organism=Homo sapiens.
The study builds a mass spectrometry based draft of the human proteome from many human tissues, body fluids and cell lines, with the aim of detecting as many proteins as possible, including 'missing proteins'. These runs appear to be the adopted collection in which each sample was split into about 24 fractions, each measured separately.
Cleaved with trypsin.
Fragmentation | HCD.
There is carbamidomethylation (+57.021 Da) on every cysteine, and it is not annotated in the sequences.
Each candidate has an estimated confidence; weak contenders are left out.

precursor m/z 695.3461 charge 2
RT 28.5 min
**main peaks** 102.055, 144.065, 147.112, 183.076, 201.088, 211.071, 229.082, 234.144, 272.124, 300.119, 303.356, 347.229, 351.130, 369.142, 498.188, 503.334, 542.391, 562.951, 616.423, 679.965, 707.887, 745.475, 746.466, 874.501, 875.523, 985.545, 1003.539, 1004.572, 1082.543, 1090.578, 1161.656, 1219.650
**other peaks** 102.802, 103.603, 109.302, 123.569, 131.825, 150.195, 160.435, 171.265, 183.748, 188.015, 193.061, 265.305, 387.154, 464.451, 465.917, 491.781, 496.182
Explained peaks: imm(E) (102.06) | a1 (144.07) | y1 (147.11) | a2 (201.09) | b2-18 (211.07) | b2 (229.08) | y2 (234.14) | a3 (272.12) | b3 (300.12) | y3 (347.23) | b4-18 (369.14) | b4 (387.15) | b5-18 (498.19) | y4 (503.33) | y5 (616.42) | y7 (874.50) | y8-18 (985.55) | y8 (1003.54) | y9 (1090.58)
Best candidate: [Acetyl]-EGASEEEIRLSK
Conf.: confident, 99%
Next best: none
Modifications: acetylation on the N-terminus; Elemental formula: C57H96N16O24; Monoisotopic mass: 1388.6783 Da; Mass error: -0.5 ppm; Matched intensity: 63%; Backbone bonds with an ion: 9 of 11; From protein: Liver carboxylesterase 1 (CES1, P23141); Residues: 483-494; Organism: Homo sapiens; Precursor neutral mass: 1388.678 Da; Order not fixed by the main ion series: E1-G2